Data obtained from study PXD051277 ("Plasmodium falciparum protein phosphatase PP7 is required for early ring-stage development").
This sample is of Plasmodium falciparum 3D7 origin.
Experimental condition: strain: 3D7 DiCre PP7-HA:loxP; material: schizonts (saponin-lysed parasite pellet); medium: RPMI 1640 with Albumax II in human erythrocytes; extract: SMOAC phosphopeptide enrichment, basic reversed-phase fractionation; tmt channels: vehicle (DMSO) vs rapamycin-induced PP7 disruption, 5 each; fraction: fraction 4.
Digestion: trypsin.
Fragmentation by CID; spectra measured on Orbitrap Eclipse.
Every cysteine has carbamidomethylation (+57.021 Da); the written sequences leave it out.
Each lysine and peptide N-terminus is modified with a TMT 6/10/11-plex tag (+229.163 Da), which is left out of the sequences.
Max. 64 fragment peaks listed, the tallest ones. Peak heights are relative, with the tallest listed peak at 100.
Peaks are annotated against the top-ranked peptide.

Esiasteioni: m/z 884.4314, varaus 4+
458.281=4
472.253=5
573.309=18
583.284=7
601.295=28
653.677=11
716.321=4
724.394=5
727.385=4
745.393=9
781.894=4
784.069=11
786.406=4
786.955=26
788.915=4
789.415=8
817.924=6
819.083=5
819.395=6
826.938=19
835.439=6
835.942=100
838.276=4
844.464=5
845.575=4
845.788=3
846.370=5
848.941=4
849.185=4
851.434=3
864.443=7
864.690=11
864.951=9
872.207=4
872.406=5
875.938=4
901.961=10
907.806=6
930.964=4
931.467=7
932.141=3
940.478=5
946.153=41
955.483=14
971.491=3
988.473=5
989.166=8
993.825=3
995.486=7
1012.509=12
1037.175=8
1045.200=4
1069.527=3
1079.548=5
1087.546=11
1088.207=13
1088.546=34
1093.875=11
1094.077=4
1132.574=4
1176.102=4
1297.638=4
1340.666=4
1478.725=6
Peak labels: 458.28 = b2+, 472.25 = y4-H3PO4+, 573.31 = b3+, 601.30 = y5-H3PO4+, 716.32 = y6-H3PO4+, 724.39 = y10-H3PO4++, 727.39 = b5-H2O+, 745.39 = b5+, 788.92 = y11-H3PO4++, 789.42 = y11-H3PO4++ isotope, 817.92 = b12++, 844.46 = b6+, 901.96 = y13-H3PO4++, 907.81 = b19+++, 930.96 = b14++, 931.47 = b14++ isotope, 946.15 = b20+++, 989.17 = b21+++, 995.49 = b15++, 1069.53 = b8-H2O+, 1087.55 = b8+, 1094.08 = y16-H3PO4++, 1478.73 = b11+
Leading candidate: VEDATVNEYVERPEEFNKLDES(ph)VER
Probability correct: 0.99
Other contenders: none found
PTMs: phosphorylation on S22 | Chemical formula: C144[13C]8H239N36[15N]2O56P | Monoisotopic mass: 3533.6969 Da | Precursor mass error: -0.1 ppm | Bonds covered: 12 of 24 | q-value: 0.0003 | Species: Plasmodium falciparum | Order not fixed by the main ion series: V1-E2, A4-T5, N7-E8, Y9-E11, P13-E14, F16-L19, S22-R25